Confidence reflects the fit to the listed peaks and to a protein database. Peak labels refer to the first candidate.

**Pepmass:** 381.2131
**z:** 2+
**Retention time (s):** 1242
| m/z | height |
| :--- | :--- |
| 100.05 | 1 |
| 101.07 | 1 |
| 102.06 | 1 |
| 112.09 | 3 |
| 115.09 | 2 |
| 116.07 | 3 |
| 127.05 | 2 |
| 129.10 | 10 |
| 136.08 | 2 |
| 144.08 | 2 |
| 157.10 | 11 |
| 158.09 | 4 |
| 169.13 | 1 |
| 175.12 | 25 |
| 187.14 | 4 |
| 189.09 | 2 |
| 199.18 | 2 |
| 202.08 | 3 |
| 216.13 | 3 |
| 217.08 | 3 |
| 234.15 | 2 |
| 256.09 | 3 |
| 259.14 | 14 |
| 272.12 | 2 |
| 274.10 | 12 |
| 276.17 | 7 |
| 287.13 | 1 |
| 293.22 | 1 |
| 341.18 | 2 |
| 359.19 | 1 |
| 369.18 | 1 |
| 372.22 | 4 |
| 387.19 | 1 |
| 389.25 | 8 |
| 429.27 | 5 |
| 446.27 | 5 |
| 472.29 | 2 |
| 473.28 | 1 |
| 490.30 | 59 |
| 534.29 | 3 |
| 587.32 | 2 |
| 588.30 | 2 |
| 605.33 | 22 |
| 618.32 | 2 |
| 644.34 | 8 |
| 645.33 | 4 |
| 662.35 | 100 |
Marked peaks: {"y_1": 175.12, "y_2": 276.17, "y_3": 389.25, "y_4": 490.30, "y_5": 605.33, "y_6": 662.35, "b_2": 157.10, "b_3": 272.12, "y_1-NH3": 158.09, "y_2-NH3": 259.14, "y_3-NH3": 372.22, "y_4-H2O": 472.29, "y_4-NH3": 473.28, "y_5-H2O": 587.32, "y_5-NH3": 588.30, "y_6-H2O": 644.34, "y_6-NH3": 645.33, "a_2": 129.10, "int(DT-CO)": 189.09, "int(DT)": 217.08, "int(GDT-H2O)": 256.09, "int(GDT)": 274.10, "int(GDTL)": 387.19, "imm. R-NH3": 112.09}
Top candidate: VGDTLTR
Confidence: near certain, 99%
Precursor mass error: +4.9 ppm
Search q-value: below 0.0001
From protein: V-type ATP synthase alpha chain (atpA, A0A0B7GVM1)
Neutral mass: 760.412 Da
Residues the ladder does not order: none

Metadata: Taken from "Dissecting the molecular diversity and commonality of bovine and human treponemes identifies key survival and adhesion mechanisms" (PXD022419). Sample conditions: material: cell pellet. Proteins were cut into peptides with trypsin. Data acquired on Q Exactive.